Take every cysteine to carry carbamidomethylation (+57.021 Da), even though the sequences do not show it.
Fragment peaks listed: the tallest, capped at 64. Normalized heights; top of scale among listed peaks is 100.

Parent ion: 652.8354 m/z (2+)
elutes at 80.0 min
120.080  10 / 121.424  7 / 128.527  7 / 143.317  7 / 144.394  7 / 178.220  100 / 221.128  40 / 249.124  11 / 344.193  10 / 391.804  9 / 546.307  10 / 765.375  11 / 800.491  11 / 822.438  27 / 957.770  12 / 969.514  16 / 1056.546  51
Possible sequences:
1) TFSFYLSNIGR - 90%
Modifications: none
Elemental formula: C61H89N15O17
Explained intensity: 48%
Cleavages seen: 4 of 10
Source protein: RNA polymerase II elongation factor ELL (ELL, P55199)
Residues: 76-86
Measured neutral mass: 1303.656 Da
Residues whose order the peaks leave open: T1-F2, Y5-L6, S7-R11
Peak assignments: 120.08 immonium F | 221.13 a2 | 249.12 b2 | 546.31 y5 | 822.44 y7 | 969.51 y8 | 1056.55 y9

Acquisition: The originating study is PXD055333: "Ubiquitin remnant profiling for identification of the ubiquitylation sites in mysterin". Sample organism: Homo sapiens. Sample details: strain: HEK293T; material: cells; genotype: mysterin RING finger and RZ finger mutant (H4014N/H4509A) overexpression; extract: K-ε-GG ubiquitin remnant peptide enrichment. Peptides were produced with trypsin as the protease. Acquired on Orbitrap Fusion Lumos with HCD.